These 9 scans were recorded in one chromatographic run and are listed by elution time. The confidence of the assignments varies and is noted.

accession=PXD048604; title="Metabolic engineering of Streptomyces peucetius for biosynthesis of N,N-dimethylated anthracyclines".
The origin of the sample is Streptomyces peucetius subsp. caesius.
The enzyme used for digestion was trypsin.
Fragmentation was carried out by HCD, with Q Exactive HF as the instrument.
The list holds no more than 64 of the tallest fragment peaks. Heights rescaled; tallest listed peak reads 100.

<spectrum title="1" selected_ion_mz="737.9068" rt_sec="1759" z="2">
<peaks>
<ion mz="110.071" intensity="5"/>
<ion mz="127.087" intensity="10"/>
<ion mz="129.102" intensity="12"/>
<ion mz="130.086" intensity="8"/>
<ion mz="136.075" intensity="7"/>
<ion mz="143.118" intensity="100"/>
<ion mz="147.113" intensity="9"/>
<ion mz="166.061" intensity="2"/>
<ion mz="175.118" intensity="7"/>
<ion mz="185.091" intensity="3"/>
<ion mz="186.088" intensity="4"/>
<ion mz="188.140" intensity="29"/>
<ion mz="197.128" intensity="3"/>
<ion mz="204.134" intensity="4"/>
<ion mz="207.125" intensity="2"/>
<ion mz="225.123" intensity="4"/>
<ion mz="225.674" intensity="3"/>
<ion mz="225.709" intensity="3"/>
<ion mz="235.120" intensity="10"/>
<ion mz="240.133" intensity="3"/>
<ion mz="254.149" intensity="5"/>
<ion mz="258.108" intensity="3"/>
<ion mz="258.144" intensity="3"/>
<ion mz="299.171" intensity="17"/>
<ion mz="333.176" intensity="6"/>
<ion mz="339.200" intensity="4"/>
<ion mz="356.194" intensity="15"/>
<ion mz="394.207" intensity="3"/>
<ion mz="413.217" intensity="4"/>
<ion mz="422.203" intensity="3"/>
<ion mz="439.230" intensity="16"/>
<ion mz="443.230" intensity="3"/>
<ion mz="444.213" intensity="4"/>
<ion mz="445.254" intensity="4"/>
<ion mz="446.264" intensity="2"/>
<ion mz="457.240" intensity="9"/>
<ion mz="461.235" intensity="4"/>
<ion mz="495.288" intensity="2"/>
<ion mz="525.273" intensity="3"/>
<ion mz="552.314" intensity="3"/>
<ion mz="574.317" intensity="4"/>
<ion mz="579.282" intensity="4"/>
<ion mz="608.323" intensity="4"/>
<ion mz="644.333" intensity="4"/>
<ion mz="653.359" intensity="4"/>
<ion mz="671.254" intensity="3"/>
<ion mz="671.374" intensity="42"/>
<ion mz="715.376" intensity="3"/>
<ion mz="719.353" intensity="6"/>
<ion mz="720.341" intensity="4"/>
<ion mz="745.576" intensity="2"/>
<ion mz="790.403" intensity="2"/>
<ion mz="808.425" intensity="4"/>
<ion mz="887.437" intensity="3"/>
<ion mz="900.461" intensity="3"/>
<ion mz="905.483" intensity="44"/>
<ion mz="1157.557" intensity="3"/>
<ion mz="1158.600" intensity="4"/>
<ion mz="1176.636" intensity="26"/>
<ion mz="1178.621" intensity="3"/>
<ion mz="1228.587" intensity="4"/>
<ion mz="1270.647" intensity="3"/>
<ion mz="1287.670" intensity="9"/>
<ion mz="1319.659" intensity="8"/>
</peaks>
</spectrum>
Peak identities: imm(H) (110.071); y1-H2O (129.102); y1-NH3 (130.086); a1 (143.118); y1 (147.113); internal QG (186.088); internal PH-CO (207.125); internal PH (235.120); y2-H2O (258.144); b2 (299.171); y3 (333.176); internal PIQ (339.200); b3 (356.194); b7-NH3++ (394.207); b4-H2O (439.230); y4-NH3 (444.213); internal IPHP (445.254); b4 (457.240); y4 (461.235); b5-H2O (552.314); y5 (574.317); y12-NH3++ (644.333); y6-H2O (653.359); y6 (671.374); y7 (808.425); y8 (905.483); y11 (1176.636); y12-NH3 (1287.670)
Likeliest peptide: [Carbamidomethyl]-IQGTIPHPIQGEK, 0.75

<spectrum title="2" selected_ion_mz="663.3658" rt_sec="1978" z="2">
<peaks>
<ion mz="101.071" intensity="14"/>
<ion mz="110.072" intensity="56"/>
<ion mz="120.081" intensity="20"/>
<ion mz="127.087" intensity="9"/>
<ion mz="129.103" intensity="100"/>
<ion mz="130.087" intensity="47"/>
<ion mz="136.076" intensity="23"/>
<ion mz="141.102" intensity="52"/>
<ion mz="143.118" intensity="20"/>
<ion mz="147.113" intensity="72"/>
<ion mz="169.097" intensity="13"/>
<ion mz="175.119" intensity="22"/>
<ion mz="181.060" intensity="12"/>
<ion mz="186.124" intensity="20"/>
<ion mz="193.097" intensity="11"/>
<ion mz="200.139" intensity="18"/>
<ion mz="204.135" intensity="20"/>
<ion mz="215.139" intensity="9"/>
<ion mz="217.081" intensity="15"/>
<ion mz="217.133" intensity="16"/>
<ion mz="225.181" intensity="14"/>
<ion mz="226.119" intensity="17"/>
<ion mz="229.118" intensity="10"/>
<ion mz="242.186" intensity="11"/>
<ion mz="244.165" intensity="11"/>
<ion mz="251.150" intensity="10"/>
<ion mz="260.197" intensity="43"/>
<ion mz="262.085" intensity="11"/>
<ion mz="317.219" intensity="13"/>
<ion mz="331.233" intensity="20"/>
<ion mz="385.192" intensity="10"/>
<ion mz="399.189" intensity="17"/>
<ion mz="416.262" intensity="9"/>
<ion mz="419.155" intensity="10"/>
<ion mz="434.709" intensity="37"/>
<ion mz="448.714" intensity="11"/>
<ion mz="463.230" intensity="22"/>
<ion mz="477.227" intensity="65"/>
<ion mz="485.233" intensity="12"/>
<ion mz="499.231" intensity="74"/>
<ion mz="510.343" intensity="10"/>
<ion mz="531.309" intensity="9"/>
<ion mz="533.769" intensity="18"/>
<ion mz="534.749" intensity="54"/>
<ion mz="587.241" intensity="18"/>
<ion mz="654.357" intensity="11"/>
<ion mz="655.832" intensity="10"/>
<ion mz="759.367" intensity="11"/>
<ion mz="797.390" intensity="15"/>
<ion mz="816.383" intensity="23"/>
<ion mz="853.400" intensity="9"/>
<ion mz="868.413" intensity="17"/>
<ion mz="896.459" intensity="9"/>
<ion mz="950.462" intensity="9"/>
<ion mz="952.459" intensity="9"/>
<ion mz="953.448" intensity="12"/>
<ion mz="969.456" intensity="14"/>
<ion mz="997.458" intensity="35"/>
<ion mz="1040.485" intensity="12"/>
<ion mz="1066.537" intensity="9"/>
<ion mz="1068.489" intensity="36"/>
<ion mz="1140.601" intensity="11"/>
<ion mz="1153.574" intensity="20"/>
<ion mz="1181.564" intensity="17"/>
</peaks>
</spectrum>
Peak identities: imm(H) (110.072); imm(F) (120.081); y1-H2O (129.103); y1-NH3 (130.087); y1 (147.113); b2-NH3 (226.119); y2-H2O (242.186); y2 (260.197); b8++ (477.227); y4 (510.343); b9++ (533.769); parent-H2O++ (654.357); b7 (816.383); b8 (953.448); b9 (1066.537); y10 (1140.601)
Likeliest peptide: K[Carbamidomethyl]GPFVDDHLIK, 0.50; else [Carbamidomethyl]-KGPFVDDHLIK, 0.05

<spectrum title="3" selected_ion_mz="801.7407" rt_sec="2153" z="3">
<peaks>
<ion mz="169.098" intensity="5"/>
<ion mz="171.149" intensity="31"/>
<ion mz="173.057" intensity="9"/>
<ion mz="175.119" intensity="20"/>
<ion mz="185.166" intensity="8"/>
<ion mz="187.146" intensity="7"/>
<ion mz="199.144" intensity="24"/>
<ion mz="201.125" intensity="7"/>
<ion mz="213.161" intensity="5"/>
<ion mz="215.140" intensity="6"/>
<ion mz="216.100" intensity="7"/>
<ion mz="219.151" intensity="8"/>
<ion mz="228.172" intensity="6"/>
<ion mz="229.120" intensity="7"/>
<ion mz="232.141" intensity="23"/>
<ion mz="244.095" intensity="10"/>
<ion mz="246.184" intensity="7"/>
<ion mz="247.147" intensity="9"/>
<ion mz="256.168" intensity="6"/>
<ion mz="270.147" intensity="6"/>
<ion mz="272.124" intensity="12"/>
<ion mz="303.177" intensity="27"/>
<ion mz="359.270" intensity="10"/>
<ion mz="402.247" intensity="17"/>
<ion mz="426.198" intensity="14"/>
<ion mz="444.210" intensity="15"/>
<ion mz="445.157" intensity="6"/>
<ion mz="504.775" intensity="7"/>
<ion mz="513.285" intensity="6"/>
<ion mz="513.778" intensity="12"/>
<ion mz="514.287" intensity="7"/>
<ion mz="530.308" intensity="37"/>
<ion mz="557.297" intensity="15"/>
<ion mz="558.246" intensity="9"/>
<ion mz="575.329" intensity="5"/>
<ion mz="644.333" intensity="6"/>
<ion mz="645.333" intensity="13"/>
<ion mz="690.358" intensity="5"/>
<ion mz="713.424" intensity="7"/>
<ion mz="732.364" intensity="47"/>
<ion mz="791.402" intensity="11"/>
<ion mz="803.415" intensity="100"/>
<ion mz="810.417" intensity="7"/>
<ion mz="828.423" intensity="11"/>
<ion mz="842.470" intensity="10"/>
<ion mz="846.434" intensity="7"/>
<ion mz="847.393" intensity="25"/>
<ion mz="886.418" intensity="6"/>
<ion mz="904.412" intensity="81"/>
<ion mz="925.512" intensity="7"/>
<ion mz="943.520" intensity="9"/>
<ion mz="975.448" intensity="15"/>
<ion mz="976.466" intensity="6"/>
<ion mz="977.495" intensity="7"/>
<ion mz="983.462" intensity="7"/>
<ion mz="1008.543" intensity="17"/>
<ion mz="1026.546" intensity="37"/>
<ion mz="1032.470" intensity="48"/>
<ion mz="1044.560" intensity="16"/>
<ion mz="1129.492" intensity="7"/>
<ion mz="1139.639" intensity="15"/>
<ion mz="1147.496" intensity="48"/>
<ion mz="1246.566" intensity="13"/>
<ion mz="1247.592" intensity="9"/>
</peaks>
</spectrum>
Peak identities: internal DG (173.057); y1 (175.119); internal VI-CO (185.166); internal IT-CO (187.146); internal VI (213.161); internal IT (215.140); internal DQ-CO (216.100); a2 (228.172); y2 (232.141); internal DQ (244.095); b2 (256.168); internal VDG (272.124); y3 (303.177); y4 (402.247); y5-NH3 (513.285); b9-H2O++ (513.778); y5 (530.308); y6 (645.333); b6 (713.424); y7 (732.364); b7 (842.470); y8 (847.393); y9-H2O (886.418); y9 (904.412); b8-H2O (925.512); b8 (943.520); y10 (975.448); b9-H2O (1026.546); y11 (1032.470); b9 (1044.560); y12-H2O (1129.492); b10-H2O (1139.639); y12 (1147.496); y13 (1246.566)
Likeliest peptide: [Carbamidomethyl]-VVITKDETTIVDGAGDSDQVAGR, 0.35; else VVITK[Carbamidomethyl]DETTIVDGAGDSDQVAGR, 0.30; else VVITKD[Carbamidomethyl]ETTIVDGAGDSDQVAGR, 0.05

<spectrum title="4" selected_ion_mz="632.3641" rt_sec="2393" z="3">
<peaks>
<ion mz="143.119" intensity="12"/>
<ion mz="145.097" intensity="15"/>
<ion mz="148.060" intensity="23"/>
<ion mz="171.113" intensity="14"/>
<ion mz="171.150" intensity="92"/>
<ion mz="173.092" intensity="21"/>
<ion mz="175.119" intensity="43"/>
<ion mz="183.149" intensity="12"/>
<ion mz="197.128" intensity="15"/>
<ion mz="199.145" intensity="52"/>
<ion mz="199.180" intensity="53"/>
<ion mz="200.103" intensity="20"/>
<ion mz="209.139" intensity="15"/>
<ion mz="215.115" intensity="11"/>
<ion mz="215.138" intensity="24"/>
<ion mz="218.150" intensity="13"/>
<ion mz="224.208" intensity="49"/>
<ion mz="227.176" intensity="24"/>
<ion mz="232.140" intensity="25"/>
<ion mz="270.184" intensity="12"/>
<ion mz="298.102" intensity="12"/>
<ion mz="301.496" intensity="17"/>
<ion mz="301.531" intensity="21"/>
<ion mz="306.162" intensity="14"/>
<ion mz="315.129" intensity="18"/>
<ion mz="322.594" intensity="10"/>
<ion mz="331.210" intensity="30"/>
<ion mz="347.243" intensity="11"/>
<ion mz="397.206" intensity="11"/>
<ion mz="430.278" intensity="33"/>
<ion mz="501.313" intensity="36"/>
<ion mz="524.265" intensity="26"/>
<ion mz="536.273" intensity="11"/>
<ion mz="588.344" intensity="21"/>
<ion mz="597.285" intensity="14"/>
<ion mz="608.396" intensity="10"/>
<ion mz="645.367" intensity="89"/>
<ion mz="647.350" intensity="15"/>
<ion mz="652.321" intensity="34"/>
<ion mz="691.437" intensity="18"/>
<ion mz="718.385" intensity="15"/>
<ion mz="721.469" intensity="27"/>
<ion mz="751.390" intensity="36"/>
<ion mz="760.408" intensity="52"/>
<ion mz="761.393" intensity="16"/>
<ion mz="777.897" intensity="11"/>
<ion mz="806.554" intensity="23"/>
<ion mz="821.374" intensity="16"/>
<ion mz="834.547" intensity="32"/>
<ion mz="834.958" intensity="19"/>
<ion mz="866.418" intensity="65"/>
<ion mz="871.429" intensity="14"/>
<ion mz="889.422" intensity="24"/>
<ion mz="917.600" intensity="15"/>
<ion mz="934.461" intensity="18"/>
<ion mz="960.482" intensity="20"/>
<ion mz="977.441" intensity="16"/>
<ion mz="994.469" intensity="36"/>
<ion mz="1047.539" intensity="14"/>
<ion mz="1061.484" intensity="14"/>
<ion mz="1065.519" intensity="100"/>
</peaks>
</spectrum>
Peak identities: none
Likeliest peptide: unassigned

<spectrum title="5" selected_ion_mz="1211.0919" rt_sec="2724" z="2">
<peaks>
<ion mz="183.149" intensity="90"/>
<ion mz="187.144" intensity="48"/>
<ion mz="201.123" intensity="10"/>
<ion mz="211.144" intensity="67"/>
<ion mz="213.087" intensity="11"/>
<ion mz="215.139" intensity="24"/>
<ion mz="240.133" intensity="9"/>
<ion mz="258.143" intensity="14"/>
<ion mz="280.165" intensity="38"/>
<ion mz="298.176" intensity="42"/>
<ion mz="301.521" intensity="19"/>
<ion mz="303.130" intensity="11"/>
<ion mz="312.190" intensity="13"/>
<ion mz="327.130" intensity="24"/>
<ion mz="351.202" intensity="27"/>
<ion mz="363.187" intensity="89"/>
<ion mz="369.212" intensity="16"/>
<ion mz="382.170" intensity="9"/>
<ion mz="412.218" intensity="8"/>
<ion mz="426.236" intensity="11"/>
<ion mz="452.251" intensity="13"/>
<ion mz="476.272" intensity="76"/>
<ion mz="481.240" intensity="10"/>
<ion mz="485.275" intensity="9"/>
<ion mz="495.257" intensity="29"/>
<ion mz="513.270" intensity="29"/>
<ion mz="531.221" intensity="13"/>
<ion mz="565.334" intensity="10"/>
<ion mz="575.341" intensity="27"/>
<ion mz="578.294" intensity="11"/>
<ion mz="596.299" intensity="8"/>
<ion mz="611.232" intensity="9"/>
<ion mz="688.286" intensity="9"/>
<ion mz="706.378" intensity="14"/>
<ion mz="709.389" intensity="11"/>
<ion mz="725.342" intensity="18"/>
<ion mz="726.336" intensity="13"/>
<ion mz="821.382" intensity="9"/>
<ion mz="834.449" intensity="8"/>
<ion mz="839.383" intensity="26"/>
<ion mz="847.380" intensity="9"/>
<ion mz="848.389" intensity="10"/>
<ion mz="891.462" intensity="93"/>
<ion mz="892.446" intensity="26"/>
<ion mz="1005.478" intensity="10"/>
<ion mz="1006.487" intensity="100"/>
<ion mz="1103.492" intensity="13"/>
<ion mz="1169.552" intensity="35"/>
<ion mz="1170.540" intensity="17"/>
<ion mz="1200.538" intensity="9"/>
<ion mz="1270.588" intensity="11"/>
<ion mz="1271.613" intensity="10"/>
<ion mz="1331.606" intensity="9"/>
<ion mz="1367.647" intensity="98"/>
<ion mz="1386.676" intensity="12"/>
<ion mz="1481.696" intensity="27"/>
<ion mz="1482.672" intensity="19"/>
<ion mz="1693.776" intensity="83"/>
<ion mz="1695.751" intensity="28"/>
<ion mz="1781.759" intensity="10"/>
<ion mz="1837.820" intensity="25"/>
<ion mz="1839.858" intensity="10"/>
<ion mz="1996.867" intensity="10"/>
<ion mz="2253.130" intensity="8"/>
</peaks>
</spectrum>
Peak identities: internal IP-CO (183.149); a2 (187.144); internal IS (201.123); internal IP (211.144); internal PD (213.087); b2 (215.139); y2-H2O (258.143); internal PIS-H2O (280.165); internal PIS (298.176); internal SAGS (303.130); b3 (312.190); internal PDN (327.130); y3 (363.187); internal PISA (369.212); internal PISAG (426.236); y4 (476.272); internal PISAGS (513.270); b6-H2O (565.334); y5 (575.341); y6 (706.378); b8-H2O (709.389); y7 (834.449); y15++ (847.380); y8 (891.462); y9 (1006.487); y10 (1169.552); y11 (1270.588); y12 (1367.647); y13 (1481.696); y15 (1693.776); y17 (1837.820)
Likeliest peptide: TIPISAGSPDNPTYN[Deamidated]GQMVISEK selected as M+1, 0.90

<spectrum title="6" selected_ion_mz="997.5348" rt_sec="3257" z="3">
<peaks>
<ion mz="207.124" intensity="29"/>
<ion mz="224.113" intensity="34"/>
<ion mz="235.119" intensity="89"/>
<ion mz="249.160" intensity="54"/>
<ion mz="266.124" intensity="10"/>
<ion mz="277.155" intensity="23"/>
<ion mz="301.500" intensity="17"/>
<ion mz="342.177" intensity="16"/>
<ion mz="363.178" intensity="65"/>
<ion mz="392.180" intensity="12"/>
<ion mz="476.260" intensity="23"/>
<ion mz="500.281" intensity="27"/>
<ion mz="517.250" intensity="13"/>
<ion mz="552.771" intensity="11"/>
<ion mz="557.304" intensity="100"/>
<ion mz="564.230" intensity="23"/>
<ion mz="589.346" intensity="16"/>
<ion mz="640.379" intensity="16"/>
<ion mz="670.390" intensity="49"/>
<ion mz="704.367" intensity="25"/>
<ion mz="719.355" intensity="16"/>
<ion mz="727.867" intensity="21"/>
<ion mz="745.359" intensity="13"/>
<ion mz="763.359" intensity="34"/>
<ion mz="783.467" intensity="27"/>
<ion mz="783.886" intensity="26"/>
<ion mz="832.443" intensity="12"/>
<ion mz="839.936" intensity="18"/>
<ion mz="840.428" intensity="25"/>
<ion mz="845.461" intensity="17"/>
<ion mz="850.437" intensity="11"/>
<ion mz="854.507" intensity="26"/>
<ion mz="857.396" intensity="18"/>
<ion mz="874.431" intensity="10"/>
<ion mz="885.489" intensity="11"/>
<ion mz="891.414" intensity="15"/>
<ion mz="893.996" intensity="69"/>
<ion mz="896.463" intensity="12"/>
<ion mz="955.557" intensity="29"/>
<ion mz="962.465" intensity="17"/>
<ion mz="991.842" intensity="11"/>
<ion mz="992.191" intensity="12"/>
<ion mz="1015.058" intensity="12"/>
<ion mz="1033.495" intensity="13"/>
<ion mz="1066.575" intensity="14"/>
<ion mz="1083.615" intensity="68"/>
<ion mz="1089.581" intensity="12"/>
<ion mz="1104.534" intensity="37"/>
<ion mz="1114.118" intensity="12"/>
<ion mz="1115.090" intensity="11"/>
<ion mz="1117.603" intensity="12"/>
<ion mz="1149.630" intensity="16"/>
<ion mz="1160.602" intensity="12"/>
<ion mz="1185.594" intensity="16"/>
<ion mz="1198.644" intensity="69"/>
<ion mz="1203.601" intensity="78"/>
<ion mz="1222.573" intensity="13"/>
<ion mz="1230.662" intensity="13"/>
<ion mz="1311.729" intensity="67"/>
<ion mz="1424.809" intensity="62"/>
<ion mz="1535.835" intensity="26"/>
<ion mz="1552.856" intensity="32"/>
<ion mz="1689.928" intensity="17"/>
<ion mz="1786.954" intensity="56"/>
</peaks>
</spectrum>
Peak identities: internal PH-CO (207.124); internal PH (235.119); a2 (249.160); internal HQ (266.124); b2 (277.155); internal PHQ (363.178); b3 (392.180); internal PHQL (476.260); y4 (500.281); b11++ (517.250); b12++ (552.771); y5 (557.304); b5 (564.230); internal PHQLI (589.346); y6 (670.390); b15++ (719.355); b7-H2O (745.359); b7 (763.359); y7 (783.467); b17++ (839.936); y15++ (845.461); y8 (854.507); y16-NH3++ (885.489); b9 (891.414); y16++ (893.996); b18++ (896.463); y9 (955.557); b10 (962.465); b11 (1033.495); y10-NH3 (1066.575); y10 (1083.615); b12 (1104.534); y22++ (1114.118); y23++ (1149.630); b23++ (1160.602); b13-H2O (1185.594); y11 (1198.644); b13 (1203.601); y12 (1311.729); y13 (1424.809); y14-NH3 (1535.835); y14 (1552.856); y15 (1689.928); y16 (1786.954)
Likeliest peptide: YLDGDKAGAAAAVPHQLIDQTALLGPVER selected as M+1, 0.99

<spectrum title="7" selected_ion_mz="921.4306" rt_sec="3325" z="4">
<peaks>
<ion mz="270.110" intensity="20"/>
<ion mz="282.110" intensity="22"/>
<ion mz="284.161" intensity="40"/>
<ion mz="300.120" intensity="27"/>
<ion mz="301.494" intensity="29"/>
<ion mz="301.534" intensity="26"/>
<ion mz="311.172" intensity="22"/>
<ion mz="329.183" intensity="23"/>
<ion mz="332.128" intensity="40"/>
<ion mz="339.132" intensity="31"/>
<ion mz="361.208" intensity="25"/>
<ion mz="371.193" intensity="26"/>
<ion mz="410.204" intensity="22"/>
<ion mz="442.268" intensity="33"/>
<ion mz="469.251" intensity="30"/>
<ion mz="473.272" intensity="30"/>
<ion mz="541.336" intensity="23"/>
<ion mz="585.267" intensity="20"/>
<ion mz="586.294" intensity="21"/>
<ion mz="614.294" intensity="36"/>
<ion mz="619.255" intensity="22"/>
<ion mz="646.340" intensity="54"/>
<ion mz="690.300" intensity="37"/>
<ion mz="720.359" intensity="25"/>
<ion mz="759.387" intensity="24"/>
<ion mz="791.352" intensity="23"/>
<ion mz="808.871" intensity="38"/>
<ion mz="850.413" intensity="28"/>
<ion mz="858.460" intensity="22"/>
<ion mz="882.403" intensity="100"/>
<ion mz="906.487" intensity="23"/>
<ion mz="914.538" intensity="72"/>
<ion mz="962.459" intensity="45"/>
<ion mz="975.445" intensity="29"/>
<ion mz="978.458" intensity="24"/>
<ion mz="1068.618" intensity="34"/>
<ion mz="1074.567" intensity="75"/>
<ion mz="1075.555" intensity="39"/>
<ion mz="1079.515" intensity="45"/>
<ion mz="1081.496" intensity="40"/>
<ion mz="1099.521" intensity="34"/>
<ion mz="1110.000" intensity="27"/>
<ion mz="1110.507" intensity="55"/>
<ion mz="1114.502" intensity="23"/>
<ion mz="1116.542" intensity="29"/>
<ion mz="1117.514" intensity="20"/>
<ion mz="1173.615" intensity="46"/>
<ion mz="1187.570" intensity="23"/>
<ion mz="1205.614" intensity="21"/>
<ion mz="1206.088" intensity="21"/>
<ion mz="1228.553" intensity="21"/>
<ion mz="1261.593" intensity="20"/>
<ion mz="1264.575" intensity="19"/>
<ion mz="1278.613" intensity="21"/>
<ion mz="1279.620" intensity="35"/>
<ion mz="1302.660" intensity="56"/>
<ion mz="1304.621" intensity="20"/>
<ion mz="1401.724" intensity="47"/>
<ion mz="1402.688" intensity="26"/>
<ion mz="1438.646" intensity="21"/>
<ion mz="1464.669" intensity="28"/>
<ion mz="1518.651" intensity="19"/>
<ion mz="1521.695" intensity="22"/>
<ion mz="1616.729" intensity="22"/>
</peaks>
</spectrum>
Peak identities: internal GPD (270.110); internal PDS-H2O (282.110); b3-H2O (284.161); internal PDS (300.120); y3 (361.208); b4-H2O (371.193); y11-NH3++ (585.267); y6 (646.340); y16++ (808.871); y17++ (882.403); y9 (962.459); y19++ (975.445); y21++ (1081.496); y10 (1099.521); y22++ (1110.000); y22++ 13C (1110.507); b12-NH3 (1261.593); b12 (1278.613); y27++ (1438.646); b13 (1464.669); b14 (1521.695); y16 (1616.729)
Likeliest peptide: LSTSGTFIHGNYWGPDSVFGSANTSHGC[Carbamidomethyl]VGLN[Deamidated]DVK, 0.85

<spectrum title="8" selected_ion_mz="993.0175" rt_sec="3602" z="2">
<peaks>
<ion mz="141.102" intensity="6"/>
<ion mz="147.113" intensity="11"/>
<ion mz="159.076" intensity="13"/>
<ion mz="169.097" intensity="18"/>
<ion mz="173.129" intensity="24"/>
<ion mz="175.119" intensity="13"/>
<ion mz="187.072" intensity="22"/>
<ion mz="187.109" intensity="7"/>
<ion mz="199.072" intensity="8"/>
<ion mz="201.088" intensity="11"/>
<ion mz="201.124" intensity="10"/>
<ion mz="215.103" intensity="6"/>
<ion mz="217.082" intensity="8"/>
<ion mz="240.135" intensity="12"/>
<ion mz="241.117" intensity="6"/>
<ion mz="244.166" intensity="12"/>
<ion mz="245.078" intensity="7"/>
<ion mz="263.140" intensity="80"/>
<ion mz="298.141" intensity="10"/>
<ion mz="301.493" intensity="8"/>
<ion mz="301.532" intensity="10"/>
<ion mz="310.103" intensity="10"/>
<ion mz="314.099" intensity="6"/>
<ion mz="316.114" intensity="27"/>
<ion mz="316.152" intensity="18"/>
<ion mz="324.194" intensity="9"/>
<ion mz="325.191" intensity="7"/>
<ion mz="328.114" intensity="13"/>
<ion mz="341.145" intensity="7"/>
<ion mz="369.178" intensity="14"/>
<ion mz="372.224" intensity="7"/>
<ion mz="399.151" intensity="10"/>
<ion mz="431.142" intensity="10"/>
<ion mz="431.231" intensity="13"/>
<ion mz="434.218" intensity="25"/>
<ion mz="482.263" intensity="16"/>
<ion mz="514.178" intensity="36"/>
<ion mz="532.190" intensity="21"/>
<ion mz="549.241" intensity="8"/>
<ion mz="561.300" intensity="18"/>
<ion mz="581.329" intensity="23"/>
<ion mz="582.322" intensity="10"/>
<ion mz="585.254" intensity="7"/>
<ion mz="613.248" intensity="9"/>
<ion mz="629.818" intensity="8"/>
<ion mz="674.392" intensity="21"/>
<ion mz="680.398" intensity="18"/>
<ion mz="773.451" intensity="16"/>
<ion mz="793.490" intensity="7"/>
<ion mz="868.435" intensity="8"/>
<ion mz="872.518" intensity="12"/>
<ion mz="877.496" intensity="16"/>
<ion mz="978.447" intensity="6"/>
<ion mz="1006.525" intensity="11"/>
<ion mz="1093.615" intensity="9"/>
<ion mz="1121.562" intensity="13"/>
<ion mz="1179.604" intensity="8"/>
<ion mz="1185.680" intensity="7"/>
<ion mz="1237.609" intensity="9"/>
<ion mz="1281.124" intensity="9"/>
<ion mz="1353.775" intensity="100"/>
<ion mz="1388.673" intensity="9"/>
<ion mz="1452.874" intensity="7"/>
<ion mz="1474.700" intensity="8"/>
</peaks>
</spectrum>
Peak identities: y1 (147.113); a2 (159.076); b2 (187.072); internal PAA (240.135); internal DTV-H2O (298.141); b3 (316.114); internal DTV (316.152); internal PAAE (369.178); b4 (431.142); internal PAAEL (482.263); b5-H2O (514.178); b5 (532.190); y5 (561.300); internal PAAELV (581.329); b6-H2O (613.248); y6 (674.392); y7 (773.451); y8 (872.518); y11 (1185.680); y13 (1353.775)
Likeliest peptide: DAEDTVPAAELVVLSNVNK selected as M+1, 0.99

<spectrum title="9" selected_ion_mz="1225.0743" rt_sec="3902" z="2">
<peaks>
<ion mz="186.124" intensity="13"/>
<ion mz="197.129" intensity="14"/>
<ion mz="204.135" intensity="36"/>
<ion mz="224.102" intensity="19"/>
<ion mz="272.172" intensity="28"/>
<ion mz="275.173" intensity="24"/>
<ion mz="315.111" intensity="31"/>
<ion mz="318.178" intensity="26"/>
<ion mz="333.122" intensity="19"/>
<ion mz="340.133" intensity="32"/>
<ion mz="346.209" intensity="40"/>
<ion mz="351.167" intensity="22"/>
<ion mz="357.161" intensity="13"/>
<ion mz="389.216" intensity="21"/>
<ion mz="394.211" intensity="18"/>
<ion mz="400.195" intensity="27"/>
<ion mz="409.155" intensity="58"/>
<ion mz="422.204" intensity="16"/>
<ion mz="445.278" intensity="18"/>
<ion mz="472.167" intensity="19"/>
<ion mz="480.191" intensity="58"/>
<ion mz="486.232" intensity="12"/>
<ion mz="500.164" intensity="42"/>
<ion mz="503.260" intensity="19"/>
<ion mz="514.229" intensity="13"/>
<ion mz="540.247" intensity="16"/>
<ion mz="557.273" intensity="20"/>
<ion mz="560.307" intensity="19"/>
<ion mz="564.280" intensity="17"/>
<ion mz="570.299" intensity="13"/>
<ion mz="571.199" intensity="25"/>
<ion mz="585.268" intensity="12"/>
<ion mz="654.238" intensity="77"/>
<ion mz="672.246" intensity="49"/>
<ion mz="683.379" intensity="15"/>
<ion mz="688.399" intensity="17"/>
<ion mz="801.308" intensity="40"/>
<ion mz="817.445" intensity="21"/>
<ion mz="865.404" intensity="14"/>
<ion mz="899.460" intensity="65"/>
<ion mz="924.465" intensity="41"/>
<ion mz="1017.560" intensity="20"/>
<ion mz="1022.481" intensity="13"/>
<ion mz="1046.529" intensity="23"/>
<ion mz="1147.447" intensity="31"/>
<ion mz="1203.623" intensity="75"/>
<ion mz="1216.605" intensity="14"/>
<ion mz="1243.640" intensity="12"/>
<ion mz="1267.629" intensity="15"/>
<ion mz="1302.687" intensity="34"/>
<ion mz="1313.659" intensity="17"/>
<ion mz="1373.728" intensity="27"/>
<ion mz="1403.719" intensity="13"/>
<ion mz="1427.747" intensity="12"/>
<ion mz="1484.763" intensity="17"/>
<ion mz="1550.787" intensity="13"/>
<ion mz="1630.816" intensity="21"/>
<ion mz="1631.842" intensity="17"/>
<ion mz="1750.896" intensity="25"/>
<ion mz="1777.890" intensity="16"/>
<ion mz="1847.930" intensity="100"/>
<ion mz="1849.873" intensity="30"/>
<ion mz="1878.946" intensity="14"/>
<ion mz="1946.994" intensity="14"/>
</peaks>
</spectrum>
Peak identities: y2-H2O (186.124); internal PV (197.129); y2 (204.135); y3 (275.173); internal C[Carbamidomethyl]AT-H2O (315.111); internal C[Carbamidomethyl]AT (333.122); b3 (340.133); y4 (346.209); internal PVC[Carbamidomethyl] (357.161); y5 (445.278); a4 (472.167); internal C[Carbamidomethyl]ATF (480.191); b4 (500.164); y6 (560.307); b5 (571.199); b6-H2O (654.238); b6 (672.246); y7 (688.399); b7-H2O (801.308); y8 (817.445); y10 (1017.560); b10 (1147.447); y12 (1203.623); y13 (1302.687); y14 (1373.728); y15-NH3 (1484.763); y16 (1630.816); y17 (1777.890); y18 (1878.946)
Likeliest peptide: C[Pyro-carbamidomethyl]PVC[Carbamidomethyl]ATFEQAVGETVEKDVAAGK, 0.70